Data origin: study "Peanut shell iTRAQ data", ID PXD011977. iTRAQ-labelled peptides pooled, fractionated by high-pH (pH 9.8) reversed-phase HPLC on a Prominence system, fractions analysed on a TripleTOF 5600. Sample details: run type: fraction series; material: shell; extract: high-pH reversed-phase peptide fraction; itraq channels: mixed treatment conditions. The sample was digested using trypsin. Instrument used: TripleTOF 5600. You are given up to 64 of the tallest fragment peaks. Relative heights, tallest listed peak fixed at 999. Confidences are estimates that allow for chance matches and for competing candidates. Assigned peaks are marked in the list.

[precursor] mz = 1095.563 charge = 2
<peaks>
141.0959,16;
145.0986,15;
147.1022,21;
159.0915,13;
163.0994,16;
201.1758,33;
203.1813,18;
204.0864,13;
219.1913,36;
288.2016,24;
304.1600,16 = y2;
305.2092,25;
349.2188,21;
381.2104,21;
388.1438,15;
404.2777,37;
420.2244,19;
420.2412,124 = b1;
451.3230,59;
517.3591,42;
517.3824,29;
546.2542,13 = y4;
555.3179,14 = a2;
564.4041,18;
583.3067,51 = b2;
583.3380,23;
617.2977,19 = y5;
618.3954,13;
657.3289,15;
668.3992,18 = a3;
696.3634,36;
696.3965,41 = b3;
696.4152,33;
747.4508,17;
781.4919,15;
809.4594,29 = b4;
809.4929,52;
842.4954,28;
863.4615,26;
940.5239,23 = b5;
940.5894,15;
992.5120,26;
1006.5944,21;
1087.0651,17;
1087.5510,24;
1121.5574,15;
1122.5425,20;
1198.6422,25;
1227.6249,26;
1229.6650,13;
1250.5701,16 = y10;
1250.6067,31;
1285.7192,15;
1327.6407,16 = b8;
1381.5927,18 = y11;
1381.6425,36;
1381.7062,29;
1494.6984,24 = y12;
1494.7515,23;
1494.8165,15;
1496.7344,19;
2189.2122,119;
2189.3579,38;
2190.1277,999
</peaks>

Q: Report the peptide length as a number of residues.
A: 15 residues in total.

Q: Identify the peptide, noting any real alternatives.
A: (itraq8)-DYLLMEEEFVANQER
Confidence: 0.99

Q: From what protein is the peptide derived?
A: AAA+ ATPase domain-containing protein (Ahy_A06g027839, A0A445CPZ1), residues 76 to 90 (not unique: other genes encoding it, 1).